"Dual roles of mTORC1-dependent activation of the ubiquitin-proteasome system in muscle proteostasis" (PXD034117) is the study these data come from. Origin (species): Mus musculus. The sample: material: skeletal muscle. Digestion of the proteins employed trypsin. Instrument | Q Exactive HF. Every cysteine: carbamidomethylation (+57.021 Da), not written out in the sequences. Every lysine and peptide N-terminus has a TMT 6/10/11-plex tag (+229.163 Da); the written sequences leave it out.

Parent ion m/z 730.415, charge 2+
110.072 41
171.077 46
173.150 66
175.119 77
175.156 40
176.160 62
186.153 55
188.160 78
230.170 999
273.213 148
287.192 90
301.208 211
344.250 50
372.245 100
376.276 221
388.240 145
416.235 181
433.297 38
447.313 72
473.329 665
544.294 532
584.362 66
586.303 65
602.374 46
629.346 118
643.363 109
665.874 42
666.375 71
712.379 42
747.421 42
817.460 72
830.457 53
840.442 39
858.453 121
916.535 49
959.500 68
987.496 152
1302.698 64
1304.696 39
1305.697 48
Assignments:
230.170	cleaved tag
273.213	a1
301.208	b1
344.250	a2
372.245	b2
376.276	y1
473.329	y2
544.294	b4
584.362	y3-H2O
602.374	y3
643.363	b5
712.379	b6-H2O
817.460	y5
830.457	a7
840.442	b7-H2O
858.453	b7
916.535	y6
959.500	a8
987.496	b8
Possible identities:
* AAGDVSQEPK (99%)
Molecular formula: C57[13C]8H108N14[15N]2O21; Share of listed intensity explained: 72%; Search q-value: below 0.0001; From protein: High mobility group nucleosome-binding domain-containing protein 5 (Hmgn5, Q9JL35); Location: 6-15; Taxon: Mus musculus